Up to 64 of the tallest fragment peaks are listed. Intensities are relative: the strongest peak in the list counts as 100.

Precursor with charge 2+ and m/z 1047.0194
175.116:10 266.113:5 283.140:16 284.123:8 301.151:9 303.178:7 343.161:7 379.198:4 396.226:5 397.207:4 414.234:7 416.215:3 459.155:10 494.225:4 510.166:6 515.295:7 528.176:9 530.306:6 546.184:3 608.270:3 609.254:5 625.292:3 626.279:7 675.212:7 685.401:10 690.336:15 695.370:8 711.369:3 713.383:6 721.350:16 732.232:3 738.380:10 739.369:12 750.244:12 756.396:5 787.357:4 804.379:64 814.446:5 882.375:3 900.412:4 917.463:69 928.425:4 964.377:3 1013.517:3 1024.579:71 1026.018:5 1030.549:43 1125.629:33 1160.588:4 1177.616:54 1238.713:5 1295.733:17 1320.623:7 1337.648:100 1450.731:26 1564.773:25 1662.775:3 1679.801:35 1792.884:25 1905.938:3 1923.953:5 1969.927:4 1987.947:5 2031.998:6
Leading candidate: EK[Carbamyl]LDNLC[Carbamidomethyl]FIINC[Carbamidomethyl]NLQR
Match confidence: strong
Formula: C88H145N27O28S2
Precursor error: +2.3 ppm
Explained intensity: 66%
Bond coverage: 12 of 15
Measured neutral mass: 2092.024 Da
Residues whose order the peaks leave open: E1-K2, N13-L14, Q15-R16
Interpreted peaks:
175.116 10 none
266.113 5 none
283.140 16 b(2)-H2O
284.123 8 b(2)-NH3
301.151 9 b(2)
303.178 7 y(2)
343.161 7 internal-LDN
379.198 4 none
396.226 5 b(3)-H2O
397.207 4 b(3)-NH3
414.234 7 b(3)
416.215 3 none
459.155 10 none
494.225 4 none
510.166 6 none
515.295 7 none
528.176 9 none
530.306 6 y(4)
546.184 3 none
608.270 3 none
609.254 5 none
625.292 3 b(5)-H2O
626.279 7 b(5)-NH3
675.212 7 none
685.401 10 none
690.336 15 y(5)
695.370 8 none
711.369 3 none
713.383 6 none
721.350 16 none
732.232 3 none
738.380 10 b(6)-H2O
739.369 12 b(6)-NH3
750.244 12 none
756.396 5 b(6)
787.357 4 y(6)-NH3
804.379 64 y(6)
814.446 5 none
882.375 3 none
900.412 4 none
917.463 69 y(7)
928.425 4 none
964.377 3 none
1013.517 3 y(8)-NH3
1024.579 71 none
1026.018 5 none
1030.549 43 y(8)
1125.629 33 none
1160.588 4 y(9)-NH3
1177.616 54 y(9)
1238.713 5 none
1295.733 17 none
1320.623 7 y(10)-NH3
1337.648 100 y(10)
1450.731 26 y(11)
1564.773 25 y(12)
1662.775 3 y(13)-NH3
1679.801 35 y(13)
1792.884 25 y(14)
1905.938 3 none
1923.953 5 none
1969.927 4 none
1987.947 5 none
2031.998 6 none

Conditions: The specimen is from Enterobacter cloacae. Sample details: strain: ATCC 23355; material: cell lysate; extract: streptavidin enrichment of click-labelled proteins. Proteins were proteolysed with trypsin. The peptides were measured on Q Exactive Plus. The peak lists were processed by MaxQuant, which moves fragments of known charge to their 1+ m/z.